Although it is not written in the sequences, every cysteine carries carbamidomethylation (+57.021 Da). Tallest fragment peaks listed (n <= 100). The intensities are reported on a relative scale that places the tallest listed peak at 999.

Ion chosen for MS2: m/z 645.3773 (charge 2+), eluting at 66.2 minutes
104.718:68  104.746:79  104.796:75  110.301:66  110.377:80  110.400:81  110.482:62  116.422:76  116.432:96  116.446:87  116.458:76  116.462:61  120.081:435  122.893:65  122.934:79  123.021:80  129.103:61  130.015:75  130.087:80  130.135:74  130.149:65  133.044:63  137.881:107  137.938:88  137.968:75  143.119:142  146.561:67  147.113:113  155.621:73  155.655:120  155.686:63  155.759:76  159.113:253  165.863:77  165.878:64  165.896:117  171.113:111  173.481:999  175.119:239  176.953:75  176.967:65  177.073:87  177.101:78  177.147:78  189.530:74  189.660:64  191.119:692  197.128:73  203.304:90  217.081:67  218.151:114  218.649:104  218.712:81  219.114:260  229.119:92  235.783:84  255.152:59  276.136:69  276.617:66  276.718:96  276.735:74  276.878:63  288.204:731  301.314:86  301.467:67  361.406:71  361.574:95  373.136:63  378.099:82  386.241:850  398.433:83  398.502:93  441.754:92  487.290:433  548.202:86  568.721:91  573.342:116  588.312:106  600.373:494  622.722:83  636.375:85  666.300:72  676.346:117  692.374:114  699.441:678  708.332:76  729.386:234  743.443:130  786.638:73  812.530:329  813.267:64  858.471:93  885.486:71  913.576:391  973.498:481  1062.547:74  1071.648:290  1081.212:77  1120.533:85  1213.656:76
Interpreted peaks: 120.081 = immonium F, 129.103 = y1-H2O, 130.087 = y1-NH3, 147.113 = y1, 191.119 = a2, 218.151 = y2, 219.114 = b2, 276.136 = b3, 386.241 = y4, 487.290 = y5, 600.373 = y6, 636.375 = prec-H2O++, 699.441 = y7, 812.530 = y8, 913.576 = y9, 1071.648 = y11
Assignment: AFGTTLVLTPAAK [near certain, 99%]
Modified residues: none
Calculated monoisotopic mass: 1288.7391 Da
Precursor mass error: +0.7 ppm
Backbone bonds with an ion: 10 of 12
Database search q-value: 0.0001
Neutral mass: 1288.740 Da
Order not shown by the fragments: A1-F2, P10-A11
Likely co-fragmented peptide: GLM(ox)DDVAVADIR/2 at m/z 645.82, with 171.113 = b2, 175.119 = y1, 288.204 = y2, 548.202 = b5, 573.342 = y5, 743.443 = y7, 858.471 = y8, 973.498 = y9, 1120.533 = y10

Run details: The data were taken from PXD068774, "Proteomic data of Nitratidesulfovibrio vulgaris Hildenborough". The sample was obtained from Nitratidesulfovibrio vulgaris str. Hildenborough. The sample: strain: Hildenborough DSM 644; material: whole cell pellet; treatment: no sulfamethoxazole; dose: 0 µM; medium: hydrogen, acetate, sulfate; time: day 31, late stationary phase; extract: tryptic digest of crude extract. The proteins underwent trypsin digestion. Run on Orbitrap Fusion, fragmented with HCD.